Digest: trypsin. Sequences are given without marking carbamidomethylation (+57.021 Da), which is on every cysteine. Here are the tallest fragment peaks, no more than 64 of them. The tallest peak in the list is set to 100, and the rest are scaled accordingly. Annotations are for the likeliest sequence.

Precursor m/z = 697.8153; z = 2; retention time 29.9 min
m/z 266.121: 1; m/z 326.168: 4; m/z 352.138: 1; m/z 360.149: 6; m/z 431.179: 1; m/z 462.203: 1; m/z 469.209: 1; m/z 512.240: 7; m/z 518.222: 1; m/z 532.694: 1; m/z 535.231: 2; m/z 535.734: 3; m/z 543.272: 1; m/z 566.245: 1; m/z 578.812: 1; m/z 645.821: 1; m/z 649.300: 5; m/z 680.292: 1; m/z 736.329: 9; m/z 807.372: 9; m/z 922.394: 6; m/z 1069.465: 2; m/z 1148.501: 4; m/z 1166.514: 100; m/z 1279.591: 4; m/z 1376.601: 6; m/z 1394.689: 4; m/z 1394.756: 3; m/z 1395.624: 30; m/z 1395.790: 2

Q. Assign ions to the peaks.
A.
mz,ion
512.240,y4
649.300,y5
736.329,y6
807.372,y7
922.394,y8
1069.465,y9
535.231,y9(2+)
1166.514,y10
1279.591,y11
326.168,b3
1148.501,y10-H2O
518.222,int. PFDAS

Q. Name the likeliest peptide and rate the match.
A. DLPFDASHSYSR
Confidence in the match: firm
Alternative assignments: none

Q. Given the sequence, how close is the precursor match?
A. Computed m/z 697.8204, giving -7.3 ppm error.

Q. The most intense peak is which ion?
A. Assignment for m/z 1166.514: y10, i.e. the last 10 residues (PFDASHSYSR), charge 1+.